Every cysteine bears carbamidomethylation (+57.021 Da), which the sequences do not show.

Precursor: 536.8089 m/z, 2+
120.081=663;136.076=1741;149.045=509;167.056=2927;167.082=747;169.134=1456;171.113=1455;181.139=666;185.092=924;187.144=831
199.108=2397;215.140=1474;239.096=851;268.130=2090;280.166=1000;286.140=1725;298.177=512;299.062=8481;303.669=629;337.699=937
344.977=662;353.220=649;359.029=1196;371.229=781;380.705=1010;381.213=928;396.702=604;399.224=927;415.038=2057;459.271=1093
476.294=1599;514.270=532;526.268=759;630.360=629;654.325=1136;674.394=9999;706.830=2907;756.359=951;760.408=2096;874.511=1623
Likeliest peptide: TPSLPTPPTR[+6.0201]
ID confidence: secure
Not ruled out: none found
Elemental formula: C41[13C]6H79N13O15; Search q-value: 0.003; Organism: Homo sapiens; Observed mass: 1071.603 Da
Peaks accounted for: [(167.082, "internal-PS-H2O"), (171.113, "a2"), (181.139, "y1"), (185.092, "internal-PS"), (199.108, "b2"), (268.130, "b3-H2O"), (280.166, "y5-H2O^2"), (286.140, "b3"), (298.177, "internal-PSL"), (337.699, "y6^2"), (371.229, "a4"), (381.213, "b4-H2O"), (399.224, "b4"), (459.271, "y4-NH3"), (476.294, "y4"), (674.394, "y6"), (874.511, "y8")]

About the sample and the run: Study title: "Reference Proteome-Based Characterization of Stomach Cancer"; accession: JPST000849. The sample under study is from Homo sapiens. Quantitative proteomic characterization of stomach (gastric) cancer cell lines using a SILAC-labelled reference proteome as an internal standard. Several gastric cancer cell lines (SNU-1, SNU-5, SNU-16, MKN-45, MKN-74) were analysed with replicates and peptide fractionation. Experimental condition: strain: SNU-5; material: cells; health: stomach cancer; fraction: fraction 7. Protein digestion was performed with trypsin. Instrument: Q Exactive; fragmentation: HCD.